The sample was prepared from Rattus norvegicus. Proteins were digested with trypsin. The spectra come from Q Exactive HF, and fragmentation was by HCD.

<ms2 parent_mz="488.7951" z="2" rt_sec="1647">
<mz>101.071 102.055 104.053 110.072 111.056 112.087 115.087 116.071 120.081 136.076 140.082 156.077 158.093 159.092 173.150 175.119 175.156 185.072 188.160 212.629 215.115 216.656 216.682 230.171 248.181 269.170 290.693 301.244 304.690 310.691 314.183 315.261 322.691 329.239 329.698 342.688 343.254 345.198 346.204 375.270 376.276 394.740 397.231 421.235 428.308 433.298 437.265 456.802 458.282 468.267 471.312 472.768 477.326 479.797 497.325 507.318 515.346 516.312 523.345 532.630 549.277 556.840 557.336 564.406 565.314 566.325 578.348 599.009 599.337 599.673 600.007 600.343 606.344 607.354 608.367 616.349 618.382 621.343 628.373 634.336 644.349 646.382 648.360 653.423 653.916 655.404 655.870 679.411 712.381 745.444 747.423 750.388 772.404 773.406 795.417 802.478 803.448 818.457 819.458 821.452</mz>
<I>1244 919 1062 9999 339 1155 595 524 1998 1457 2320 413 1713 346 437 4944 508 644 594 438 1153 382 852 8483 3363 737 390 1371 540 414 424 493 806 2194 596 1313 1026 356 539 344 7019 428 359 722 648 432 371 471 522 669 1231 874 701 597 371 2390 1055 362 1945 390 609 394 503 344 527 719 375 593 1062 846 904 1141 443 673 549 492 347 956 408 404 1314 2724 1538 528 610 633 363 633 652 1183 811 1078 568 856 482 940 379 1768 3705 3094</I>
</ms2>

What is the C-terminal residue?
Residue: arginine (R).

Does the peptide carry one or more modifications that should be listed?
Yes, as follows: a TMT 6/10/11-plex tag on the N-terminus.

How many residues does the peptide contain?
7 amino acid residues.

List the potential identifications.
[+229.1629]-VVSMVGR (confidence 98%)

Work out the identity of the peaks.
230.171 intact tag | 175.119 y(1) | 646.382 b(4) | 329.239 b(1) | 158.093 y(1)-NH3 | 648.360 y(6) | 301.244 a(1) | 745.444 b(5) | 112.087 imm R-NH3 | 215.115 y(2)-NH3 | 104.053 imm M | 515.346 b(3) | 802.478 b(6) | 428.308 b(2) | 549.277 y(5) | 479.797 prec-H2O 2+ | 314.183 y(3)-NH3 | 628.373 b(4)-H2O | 497.325 b(3)-H2O | 618.382 a(4)

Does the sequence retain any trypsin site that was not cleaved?
No.

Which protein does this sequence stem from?
DNA polymerase delta catalytic subunit (Pold1, O54747), residues 444 to 450.

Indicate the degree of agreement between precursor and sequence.
The calculated m/z comes out at 488.7942, for an error of +1.9 ppm.

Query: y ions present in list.
y1, y5 and y6.